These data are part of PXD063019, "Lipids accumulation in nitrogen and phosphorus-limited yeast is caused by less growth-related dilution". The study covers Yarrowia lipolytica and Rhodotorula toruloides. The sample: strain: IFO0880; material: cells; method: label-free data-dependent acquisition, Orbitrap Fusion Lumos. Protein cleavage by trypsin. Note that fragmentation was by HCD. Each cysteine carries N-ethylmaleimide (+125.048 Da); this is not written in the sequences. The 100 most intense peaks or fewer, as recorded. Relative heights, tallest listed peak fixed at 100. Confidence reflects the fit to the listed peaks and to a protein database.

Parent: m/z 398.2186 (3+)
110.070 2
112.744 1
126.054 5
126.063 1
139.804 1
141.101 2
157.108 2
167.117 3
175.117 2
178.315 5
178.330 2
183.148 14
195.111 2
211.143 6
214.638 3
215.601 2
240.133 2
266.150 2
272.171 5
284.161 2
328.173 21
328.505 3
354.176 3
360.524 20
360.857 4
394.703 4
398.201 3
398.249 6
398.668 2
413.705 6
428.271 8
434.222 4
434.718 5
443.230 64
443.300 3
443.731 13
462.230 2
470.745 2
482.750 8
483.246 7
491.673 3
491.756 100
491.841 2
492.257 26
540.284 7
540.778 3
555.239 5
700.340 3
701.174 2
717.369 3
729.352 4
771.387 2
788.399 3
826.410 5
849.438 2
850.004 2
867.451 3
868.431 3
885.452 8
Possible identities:
1) LPPPASSDRPR: near certain, 99%
Modifications: none
Elemental formula: C51H85N17O16
Precursor mass error: -1.7 ppm
Explained intensity: 81%
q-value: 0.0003
Neutral mass: 1191.634 Da
Order taken from the database: S6-D8
Labelled peaks:
m/z 157.108: y1-H2O
m/z 167.117: int(PP-CO)
m/z 175.117: y1
m/z 183.148: a2
m/z 195.111: int(PP)
m/z 211.143: b2
m/z 214.638: y3 2+
m/z 266.150: int(PPA)
m/z 272.171: y2
m/z 328.173: y9 3+
m/z 328.505: y9 3+ isotope
m/z 360.524: y10 3+
m/z 360.857: y10 3+ isotope
m/z 394.703: y7 2+
m/z 428.271: y3
m/z 434.222: y8-H2O 2+
m/z 434.718: y8-NH3 2+
m/z 443.230: y8 2+
m/z 443.731: y8 2+ isotope
m/z 482.750: y9-H2O 2+
m/z 491.756: y9 2+
m/z 492.257: y9 2+ isotope
m/z 540.284: y10 2+
m/z 555.239: int(PPASSD)
m/z 700.340: y6-NH3
m/z 717.369: y6
m/z 788.399: y7
m/z 867.451: y8-H2O
m/z 868.431: y8-NH3
m/z 885.452: y8